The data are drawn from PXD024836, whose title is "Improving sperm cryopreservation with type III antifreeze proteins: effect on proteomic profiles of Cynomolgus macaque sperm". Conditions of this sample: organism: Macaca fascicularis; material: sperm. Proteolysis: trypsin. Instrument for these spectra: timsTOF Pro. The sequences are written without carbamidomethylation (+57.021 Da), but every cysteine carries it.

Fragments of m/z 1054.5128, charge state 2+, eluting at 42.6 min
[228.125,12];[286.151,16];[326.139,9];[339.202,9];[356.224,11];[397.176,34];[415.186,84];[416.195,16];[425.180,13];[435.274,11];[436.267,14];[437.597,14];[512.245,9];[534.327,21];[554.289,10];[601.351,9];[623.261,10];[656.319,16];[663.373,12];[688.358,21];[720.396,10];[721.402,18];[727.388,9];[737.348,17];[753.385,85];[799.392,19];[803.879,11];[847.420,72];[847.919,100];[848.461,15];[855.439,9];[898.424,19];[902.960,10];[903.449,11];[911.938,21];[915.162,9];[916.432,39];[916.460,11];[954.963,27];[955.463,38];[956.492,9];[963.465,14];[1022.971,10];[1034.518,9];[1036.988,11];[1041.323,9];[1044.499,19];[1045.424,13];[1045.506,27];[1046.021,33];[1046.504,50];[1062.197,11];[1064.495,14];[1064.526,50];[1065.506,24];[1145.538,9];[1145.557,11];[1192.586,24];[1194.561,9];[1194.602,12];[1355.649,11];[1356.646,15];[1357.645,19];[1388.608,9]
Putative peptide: AQSQPQLYQTDQGEVFLR, probability 0.99
Elemental formula: C92H142N26O31
Calculated mass: 2107.0334 Da
Intensity explained: 64%
Residues whose order the peaks leave open: A1-Q2, S3-Q4, Q6-L7, F16-R18
Labelled peaks: 339.202: internal PQL | 397.176: b4-H2O | 415.186: b4 | 435.274: y3 | 512.245: b5 | 534.327: y4 | 663.373: y5 | 720.396: y6 | 753.385: b7 | 847.420: y14++ | 847.919: y14++ isotope | 848.461: y7 | 898.424: b8-H2O | 902.960: y15-NH3++ | 916.460: b8 | 954.963: y16++ | 955.463: y16++ isotope | 963.465: y8 | 1044.499: b9 | 1045.506: prec-H2O++ | 1046.021: prec-NH3++ | 1046.504: y9-H2O | 1064.526: y9 | 1145.557: b10 | 1192.586: y10 | 1355.649: y11 | 1356.646: y11 isotope | 1357.645: y11 2nd isotope | 1388.608: b12